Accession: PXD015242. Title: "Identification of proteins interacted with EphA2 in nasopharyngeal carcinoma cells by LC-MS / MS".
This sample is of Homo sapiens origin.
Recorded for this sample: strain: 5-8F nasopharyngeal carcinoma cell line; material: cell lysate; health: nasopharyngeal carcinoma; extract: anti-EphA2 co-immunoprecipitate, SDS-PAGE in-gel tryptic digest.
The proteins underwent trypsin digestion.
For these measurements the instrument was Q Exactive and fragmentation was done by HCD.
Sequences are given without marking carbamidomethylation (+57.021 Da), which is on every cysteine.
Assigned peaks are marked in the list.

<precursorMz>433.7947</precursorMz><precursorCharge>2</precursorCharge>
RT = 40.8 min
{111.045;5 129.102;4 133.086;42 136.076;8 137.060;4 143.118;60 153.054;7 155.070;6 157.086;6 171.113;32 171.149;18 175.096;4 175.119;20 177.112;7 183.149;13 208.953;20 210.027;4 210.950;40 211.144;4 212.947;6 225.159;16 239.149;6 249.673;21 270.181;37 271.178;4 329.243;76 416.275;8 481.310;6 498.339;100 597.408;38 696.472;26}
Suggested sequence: unidentified